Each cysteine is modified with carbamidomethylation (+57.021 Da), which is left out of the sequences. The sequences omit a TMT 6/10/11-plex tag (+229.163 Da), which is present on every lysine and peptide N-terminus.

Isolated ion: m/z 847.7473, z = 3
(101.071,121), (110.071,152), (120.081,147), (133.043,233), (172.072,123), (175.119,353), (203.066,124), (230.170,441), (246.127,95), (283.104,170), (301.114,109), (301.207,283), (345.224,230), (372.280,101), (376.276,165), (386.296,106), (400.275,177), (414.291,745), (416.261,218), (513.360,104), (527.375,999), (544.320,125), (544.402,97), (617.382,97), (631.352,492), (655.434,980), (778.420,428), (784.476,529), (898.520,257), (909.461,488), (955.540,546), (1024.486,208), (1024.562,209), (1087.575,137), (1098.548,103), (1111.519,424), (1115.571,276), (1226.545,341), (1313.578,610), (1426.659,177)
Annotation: {"175.119": "y1 +R", "345.224": "y3 +GL", "416.261": "y4 +A", "544.320": "y5 +Q", "631.352": "y6 +S", "778.420": "y7 +F", "909.461": "y8 +M", "1024.486": "y9 +D", "1111.519": "y10 +S", "1226.545": "y11 +D", "1313.578": "y12 +S", "1426.659": "y13 +L", "301.207": "b1 +A", "414.291": "b2 +I", "527.375": "b3 +L", "655.434": "b4 +Q", "784.476": "b5 +E", "898.520": "b6 +N", "955.540": "b7 +G", "1115.571": "b8 +C", "1098.548": "b8-17", "386.296": "a2", "1087.575": "a8", "172.072": "int(NG)", "203.066": "int(SD)", "283.104": "int(ENG-18)", "301.114": "int(ENG)", "101.071": "imm. Q", "120.081": "imm. F", "133.043": "imm. C(cam)", "230.170": "intact tag"}
Putative IDs:
1) AILQENGCLSDSDMFSQAGLR, very high, 99%
Calculated monoisotopic mass: 2540.2202 Da | Precursor error: -0.1 ppm | Explained intensity: 90% | Cleavages seen: 19 of 20 | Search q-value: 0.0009 | Protein match: Leucine-rich PPR motif-containing protein, mitochondrial (LRPPRC, P42704) | Precursor neutral mass: 2540.220 Da | Order not shown by the fragments: G19-L20

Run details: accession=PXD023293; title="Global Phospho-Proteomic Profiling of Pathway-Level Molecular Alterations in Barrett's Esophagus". This sample is of Homo sapiens origin. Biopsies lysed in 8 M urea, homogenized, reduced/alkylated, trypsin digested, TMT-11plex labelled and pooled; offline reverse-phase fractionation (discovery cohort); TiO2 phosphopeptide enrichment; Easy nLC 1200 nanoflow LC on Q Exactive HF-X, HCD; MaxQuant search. Conditions of this sample: material: esophageal biopsy; multiplexed: Barrett's esophagus, paired adjacent normal and non-Barrett's control biopsies. The peptides come from proteins digested with trypsin. Note that the instrument was Q Exactive HF-X. Note that fragments of known charge are reported as if singly charged.